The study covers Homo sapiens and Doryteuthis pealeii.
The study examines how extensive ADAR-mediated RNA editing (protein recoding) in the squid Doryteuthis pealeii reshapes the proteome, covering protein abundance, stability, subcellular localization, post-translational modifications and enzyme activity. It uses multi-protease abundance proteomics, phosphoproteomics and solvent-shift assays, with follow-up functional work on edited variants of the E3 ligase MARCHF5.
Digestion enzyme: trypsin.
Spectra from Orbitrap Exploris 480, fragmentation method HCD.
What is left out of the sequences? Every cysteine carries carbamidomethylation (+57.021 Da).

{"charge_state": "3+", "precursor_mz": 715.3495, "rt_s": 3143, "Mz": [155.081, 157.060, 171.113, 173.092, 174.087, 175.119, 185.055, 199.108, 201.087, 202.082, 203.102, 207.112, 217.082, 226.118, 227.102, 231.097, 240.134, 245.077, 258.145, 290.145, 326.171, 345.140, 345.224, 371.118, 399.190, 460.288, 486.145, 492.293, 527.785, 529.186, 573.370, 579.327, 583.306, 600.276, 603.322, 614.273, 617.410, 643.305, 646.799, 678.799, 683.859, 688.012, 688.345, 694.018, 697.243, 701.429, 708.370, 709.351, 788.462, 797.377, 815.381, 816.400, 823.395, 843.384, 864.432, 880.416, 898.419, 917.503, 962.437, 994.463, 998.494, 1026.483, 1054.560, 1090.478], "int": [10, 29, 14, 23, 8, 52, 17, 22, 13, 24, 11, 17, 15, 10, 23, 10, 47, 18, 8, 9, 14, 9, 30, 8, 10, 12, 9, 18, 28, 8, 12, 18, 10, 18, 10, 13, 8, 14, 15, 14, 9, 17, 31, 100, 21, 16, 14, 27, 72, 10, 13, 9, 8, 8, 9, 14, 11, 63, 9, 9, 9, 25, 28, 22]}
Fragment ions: 175.119 [y1] | 460.288 [y4] | 573.370 [y5] | 701.429 [y6] | 788.462 [y7] | 917.503 [y8] | 1054.560 [y9] | 527.785 [y9(2+)] | 880.416 [y15(2+)] | 994.463 [y17(2+)] | 643.305 [b5] | 815.381 [b7] | 1090.478 [b9] | 614.273 [b10(2+)] | 678.799 [b11(2+)] | 583.306 [y10-NH3(2+)] | 797.377 [b7-H2O] | 399.190 [b7-H2O(2+)] | 898.419 [b8-CH4SO] | 1026.483 [b9-CH4SO] | 694.018 [precursor-CH4SO(3+)] | 709.351 [precursor-H2O(3+)] | 345.140 [internal ESQ]
Peptide candidates:
* RDLEEATM[+15.9949]QHESQIATLR | 99%
Modifications: oxidation on M8 | Chemical formula: C87H146N28O33S | Mass error: -2.8 ppm | Share of listed intensity explained: 48% | Bonds covered: 11 of 17 | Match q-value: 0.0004 | Neutral mass: 2143.027 Da